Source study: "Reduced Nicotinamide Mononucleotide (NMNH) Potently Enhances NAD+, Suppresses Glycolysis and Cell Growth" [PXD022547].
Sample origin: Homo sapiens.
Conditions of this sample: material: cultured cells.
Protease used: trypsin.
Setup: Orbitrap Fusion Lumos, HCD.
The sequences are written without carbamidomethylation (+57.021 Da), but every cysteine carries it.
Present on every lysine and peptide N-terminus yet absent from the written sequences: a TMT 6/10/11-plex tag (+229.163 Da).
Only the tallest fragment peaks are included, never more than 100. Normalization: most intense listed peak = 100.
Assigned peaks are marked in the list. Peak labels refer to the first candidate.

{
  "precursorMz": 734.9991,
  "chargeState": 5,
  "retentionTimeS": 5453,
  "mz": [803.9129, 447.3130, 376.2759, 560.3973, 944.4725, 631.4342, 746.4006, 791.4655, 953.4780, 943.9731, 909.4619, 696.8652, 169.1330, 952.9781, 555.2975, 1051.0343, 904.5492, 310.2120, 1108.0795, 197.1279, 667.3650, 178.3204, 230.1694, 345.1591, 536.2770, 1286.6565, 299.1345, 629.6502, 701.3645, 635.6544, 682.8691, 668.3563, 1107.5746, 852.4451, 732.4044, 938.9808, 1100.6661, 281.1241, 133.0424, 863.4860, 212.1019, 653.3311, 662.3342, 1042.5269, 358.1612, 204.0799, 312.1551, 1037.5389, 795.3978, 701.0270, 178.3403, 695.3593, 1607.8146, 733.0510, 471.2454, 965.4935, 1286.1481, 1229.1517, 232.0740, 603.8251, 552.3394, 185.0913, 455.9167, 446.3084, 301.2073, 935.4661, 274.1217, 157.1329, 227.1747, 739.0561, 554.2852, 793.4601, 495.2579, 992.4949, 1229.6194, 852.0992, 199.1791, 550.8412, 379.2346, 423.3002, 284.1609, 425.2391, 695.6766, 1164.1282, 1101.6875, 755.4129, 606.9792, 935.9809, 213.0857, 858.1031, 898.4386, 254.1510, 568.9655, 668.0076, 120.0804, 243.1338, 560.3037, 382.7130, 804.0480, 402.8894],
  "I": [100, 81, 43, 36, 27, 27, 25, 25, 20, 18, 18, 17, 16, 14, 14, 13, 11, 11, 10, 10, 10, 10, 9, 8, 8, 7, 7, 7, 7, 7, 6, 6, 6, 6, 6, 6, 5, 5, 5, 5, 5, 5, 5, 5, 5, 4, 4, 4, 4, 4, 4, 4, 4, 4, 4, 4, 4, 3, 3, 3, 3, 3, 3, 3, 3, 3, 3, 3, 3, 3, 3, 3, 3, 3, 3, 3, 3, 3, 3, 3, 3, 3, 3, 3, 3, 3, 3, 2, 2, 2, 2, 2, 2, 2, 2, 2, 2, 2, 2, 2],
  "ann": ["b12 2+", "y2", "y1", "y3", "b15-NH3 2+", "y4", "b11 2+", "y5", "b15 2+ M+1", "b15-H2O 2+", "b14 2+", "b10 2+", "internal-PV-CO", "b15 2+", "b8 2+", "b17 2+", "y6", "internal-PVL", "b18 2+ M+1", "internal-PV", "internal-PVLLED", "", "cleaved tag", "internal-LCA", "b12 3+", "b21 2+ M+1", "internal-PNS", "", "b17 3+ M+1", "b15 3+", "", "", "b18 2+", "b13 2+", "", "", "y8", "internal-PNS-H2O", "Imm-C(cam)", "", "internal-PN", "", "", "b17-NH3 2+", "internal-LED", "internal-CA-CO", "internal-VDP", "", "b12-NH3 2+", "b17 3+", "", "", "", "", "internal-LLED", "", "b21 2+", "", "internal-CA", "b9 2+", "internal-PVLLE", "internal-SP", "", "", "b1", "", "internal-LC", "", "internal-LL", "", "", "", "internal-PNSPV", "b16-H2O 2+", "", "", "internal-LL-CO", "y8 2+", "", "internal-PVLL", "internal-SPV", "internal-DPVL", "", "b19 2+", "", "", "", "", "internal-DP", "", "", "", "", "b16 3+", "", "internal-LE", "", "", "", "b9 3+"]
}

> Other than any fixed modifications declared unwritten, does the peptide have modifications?
Negative.

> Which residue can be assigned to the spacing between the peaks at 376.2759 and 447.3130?
The distance between the peaks is 71.0371, which fits the residue mass of alanine (A), 71.0371.

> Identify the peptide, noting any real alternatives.
ALGSHREEPWVDPNSPVLLEDPVLCALAK
Confidence: 99%

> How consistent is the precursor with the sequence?
Since the calculated m/z is 734.9992, the error works out to -0.1 ppm.